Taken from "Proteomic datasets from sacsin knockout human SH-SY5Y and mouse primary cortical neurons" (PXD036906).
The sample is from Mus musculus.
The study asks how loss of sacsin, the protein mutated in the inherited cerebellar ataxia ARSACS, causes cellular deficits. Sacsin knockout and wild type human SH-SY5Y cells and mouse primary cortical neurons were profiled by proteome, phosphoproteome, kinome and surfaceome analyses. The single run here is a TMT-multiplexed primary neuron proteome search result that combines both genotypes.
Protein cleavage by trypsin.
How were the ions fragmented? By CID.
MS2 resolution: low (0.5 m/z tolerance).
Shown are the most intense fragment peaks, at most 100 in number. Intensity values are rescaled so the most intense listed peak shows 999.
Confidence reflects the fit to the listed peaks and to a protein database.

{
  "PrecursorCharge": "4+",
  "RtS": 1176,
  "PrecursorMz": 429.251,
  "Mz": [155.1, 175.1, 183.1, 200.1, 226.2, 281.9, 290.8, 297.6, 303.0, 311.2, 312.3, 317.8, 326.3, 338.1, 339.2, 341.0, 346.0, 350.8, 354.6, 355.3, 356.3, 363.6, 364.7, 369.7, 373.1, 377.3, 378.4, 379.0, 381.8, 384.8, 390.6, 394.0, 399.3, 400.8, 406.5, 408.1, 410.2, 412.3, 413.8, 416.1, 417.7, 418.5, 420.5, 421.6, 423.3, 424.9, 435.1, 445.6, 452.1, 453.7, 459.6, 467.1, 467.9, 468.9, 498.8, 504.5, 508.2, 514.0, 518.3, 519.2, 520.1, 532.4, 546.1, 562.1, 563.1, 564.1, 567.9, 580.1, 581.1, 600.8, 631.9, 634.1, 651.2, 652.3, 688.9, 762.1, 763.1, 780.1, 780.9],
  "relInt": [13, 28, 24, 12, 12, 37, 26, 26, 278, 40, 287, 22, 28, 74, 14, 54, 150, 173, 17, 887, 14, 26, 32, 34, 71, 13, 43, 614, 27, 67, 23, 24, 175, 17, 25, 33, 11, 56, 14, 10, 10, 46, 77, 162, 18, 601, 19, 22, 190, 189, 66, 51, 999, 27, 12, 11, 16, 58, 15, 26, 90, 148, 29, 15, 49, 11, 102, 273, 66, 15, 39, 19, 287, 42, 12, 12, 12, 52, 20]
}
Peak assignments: 175.1 y1; 338.1 y2; 452.1 y3; 580.1 y4; 651.2 y5; 326.3 y5 2+; 390.6 y6 2+; 350.8 b2 2+; 399.3 b3 2+; 467.9 b4 2+; 532.4 b5 2+; 355.3 b5 3+; 567.9 b6 2+; 379.0 b6 3+; 631.9 b7 2+; 421.6 b7 3+; 424.9 prec-H2O 4+; 581.1 y4 13C; 652.3 y5 13C
Likeliest peptide: (tmt)-LK(tmt)PHEAQNYR (very strong, 99%)
PTMs: a TMT 6/10/11-plex tag on the N-terminus and a TMT 6/10/11-plex tag on K2
Monoisotopic mass: 1712.9728 Da
Protein match: Transmembrane protein 163 (Tmem163, Q8C996)
Protein positions: 75-84
Order not shown by the fragments: L1-K2